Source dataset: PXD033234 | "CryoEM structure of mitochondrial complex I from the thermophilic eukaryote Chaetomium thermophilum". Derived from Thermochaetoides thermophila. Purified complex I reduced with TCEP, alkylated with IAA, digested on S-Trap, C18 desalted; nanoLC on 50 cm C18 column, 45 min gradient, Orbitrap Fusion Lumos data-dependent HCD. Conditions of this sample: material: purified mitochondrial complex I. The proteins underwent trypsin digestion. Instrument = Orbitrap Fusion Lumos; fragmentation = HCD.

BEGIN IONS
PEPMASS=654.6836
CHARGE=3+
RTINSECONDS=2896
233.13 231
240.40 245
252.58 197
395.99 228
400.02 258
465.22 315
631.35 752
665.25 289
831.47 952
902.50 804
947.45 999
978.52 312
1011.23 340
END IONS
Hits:
1. M(ox)LLDPPTYLASLQTNIR (prob. 90%)
Mods: oxidation on M1; Chemical formula: C87H144N22O27S; Calculated monoisotopic mass: 1961.0292 Da; Share of listed intensity explained: 63%; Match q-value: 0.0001; Protein match: Acylphosphatase-like domain-containing protein (CTHT_0009720, G0S0E4); Location: 1-17; Organism: Chaetomium thermophilum
Peak assignments: 947.45 (b8), 831.47 (y7), 902.50 (y8), 631.35 (y5), 233.13 (a2)